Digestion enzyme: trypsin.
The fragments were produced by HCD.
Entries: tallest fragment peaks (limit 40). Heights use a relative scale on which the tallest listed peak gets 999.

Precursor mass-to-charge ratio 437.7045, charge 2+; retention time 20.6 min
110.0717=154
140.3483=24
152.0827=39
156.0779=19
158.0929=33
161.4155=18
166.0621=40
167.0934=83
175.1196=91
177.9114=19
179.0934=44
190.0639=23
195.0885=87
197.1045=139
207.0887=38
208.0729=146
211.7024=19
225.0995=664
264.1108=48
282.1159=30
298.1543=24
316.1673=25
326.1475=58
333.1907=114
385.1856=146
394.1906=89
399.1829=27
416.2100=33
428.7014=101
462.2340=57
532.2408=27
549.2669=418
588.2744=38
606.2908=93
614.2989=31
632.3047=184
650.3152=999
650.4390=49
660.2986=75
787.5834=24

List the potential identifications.
SHTSEGTR
P(correct): 99%

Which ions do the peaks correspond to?
110.0717 (imm H), 158.0929 (y1-NH3), 175.1196 (y1), 197.1045 (a2), 207.0887 (b2-H2O), 225.0995 (b2), 298.1543 (a3), 316.1673 (y3-NH3), 326.1475 (b3), 333.1907 (y3), 385.1856 (y7-H2O^2), 394.1906 (y7^2), 428.7014 (prec-H2O^2), 462.2340 (y4), 532.2408 (y5-NH3), 549.2669 (y5), 632.3047 (y6-H2O), 650.3152 (y6)